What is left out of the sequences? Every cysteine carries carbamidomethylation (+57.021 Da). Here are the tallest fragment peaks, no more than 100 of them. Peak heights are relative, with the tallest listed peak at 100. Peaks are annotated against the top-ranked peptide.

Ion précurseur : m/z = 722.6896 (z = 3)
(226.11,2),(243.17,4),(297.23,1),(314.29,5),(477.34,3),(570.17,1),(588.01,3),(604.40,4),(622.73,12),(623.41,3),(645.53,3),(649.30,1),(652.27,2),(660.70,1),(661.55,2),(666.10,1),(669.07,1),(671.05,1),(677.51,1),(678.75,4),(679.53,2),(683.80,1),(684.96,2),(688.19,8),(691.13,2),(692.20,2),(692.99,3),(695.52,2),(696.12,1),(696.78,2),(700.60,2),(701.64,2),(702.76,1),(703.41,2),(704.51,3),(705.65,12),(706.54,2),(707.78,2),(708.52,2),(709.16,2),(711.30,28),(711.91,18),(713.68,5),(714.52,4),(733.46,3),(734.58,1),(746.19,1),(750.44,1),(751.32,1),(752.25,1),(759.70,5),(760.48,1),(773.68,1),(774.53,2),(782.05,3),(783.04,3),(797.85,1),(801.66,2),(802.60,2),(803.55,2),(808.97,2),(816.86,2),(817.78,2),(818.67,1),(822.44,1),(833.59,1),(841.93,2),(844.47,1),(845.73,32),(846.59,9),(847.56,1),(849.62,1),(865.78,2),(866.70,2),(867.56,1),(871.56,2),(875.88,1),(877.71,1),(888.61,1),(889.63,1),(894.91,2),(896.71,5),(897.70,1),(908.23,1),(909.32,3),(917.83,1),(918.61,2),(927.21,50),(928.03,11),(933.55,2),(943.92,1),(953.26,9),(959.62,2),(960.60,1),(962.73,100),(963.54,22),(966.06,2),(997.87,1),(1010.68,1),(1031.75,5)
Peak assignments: 226.11 b2-NH3+; 243.17 b2+; 314.29 b3+; 477.34 b4+; 588.01 y11++; 645.53 y12++; 733.46 y7+; 734.58 y7+ isotope; 759.70 y14++; 782.05 b14++; 845.73 y16++; 927.21 y17++; 962.73 y18++
Assignment: NQAYGDLDDSKLIEGITGEK [99%]
PTMs: none | Molecular formula: C92H148N24O36 | Mass error: -0.8 ppm | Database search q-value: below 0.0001 | Neutral mass: 2165.047 Da | Residues whose order the peaks leave open: N1-Q2, G5-D6, L7-D8, S10-I13, G15-K20

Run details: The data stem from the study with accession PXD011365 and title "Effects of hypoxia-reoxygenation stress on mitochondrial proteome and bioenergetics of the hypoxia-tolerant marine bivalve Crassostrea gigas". The sample was sourced from Magallana gigas. The sample: material: gill mitochondria; extract: phosphoprotein-enriched mitochondrial proteins. The proteins were cleaved with trypsin. The fragment scans are low resolution (about ±0.5 m/z).